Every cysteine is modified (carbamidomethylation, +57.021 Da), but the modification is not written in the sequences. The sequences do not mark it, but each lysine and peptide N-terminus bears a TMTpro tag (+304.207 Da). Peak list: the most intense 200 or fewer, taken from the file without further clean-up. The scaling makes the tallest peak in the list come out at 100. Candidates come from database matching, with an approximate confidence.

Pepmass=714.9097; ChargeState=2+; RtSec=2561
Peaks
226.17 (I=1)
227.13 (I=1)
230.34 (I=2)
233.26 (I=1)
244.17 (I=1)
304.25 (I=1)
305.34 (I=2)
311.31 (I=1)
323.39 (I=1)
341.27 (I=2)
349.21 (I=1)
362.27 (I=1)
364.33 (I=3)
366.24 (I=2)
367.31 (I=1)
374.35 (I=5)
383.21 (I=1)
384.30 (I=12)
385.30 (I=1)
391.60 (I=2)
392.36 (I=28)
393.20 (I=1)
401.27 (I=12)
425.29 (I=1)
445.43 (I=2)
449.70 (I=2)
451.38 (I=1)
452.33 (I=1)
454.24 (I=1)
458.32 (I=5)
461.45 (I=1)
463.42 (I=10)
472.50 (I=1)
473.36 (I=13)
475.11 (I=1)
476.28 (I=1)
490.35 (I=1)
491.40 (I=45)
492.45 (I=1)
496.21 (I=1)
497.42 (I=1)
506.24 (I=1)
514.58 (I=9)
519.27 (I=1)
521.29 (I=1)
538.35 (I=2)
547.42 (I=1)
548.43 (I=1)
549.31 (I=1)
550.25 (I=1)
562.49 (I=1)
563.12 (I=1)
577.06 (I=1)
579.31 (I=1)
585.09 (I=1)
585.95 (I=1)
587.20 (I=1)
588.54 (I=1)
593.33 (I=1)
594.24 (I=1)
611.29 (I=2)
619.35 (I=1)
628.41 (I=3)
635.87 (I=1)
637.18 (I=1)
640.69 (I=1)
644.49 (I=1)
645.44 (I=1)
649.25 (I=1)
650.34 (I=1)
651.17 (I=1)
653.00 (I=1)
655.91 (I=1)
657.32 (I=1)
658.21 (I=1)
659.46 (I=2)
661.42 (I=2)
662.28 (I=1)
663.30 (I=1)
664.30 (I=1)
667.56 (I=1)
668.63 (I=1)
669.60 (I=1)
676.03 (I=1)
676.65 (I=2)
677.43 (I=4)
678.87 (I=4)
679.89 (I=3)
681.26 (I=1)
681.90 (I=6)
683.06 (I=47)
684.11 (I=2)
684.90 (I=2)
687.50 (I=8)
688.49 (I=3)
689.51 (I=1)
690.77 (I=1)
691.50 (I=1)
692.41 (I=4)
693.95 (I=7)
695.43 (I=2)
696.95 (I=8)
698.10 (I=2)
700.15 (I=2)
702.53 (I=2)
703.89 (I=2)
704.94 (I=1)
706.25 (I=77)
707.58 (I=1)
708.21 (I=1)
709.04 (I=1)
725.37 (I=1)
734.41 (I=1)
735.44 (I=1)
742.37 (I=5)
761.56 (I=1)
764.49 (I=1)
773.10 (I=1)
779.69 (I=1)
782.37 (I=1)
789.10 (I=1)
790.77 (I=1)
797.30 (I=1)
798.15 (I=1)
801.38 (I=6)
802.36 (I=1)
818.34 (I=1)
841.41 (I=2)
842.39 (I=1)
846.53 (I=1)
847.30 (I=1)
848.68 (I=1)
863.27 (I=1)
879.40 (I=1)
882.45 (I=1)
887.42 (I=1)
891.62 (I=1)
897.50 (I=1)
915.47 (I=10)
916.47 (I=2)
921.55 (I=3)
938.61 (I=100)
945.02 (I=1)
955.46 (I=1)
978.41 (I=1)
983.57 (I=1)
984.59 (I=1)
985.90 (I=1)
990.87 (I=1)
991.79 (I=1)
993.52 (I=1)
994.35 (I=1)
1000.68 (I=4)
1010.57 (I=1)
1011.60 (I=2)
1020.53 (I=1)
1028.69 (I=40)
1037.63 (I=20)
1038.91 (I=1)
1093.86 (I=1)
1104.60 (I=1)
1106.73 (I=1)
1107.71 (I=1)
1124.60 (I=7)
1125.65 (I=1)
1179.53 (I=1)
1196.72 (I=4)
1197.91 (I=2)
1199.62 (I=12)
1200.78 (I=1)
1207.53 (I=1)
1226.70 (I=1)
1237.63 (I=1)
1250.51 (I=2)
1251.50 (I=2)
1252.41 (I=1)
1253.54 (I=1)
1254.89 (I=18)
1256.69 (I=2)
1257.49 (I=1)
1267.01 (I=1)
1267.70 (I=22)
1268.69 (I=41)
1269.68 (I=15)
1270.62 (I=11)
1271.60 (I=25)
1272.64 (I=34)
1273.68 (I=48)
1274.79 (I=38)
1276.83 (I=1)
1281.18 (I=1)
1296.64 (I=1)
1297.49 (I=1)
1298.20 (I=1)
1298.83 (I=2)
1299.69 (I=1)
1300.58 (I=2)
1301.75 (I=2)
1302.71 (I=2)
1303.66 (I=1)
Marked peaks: a1 (364.33), y3-NH3 (384.30), y3-NH3 13C (385.30), b1 (392.36), b1 13C (393.20), y3 (401.27), a2 (463.42), b2-H2O (473.36), b2 (491.40), b2 13C (492.45), y5 (628.41), a4 (659.46), b4 (687.50), b4 13C (688.49), precursor-H2O++ (706.25), y6 (742.37), y7 (841.41), y7 13C (842.39), b6 (915.47), b6 13C (916.47), y8-NH3 (921.55), y8 (938.61), a7 (1000.68), b7 (1028.69), y9 (1037.63), b9 (1254.89)
Shortlist: {"SVPVNNLPER": "almost certain"}
Mods: only the fixed ones | Calculated mass: 1427.8057 Da | Mass error: -0.6 ppm | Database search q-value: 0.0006 | Measured neutral mass: 1427.805 Da | Residues the ladder does not order: P8-E9

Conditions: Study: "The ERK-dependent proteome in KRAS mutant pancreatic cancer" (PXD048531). The sample analysed here came from Homo sapiens. Experimental condition: material: cultured cells; health: pancreatic ductal adenocarcinoma (KRAS mutant); extract: total peptides (global proteome); multiplexed conditions: SCH772984 1 uM vs vehicle (DMSO), 1 h and 24 h; fraction: 15. Digestion was done with trypsin. The fragmentation method was CID, and the measurements were made on Orbitrap Fusion Lumos. Fragment masses are of low resolution, good to about 0.5 m/z.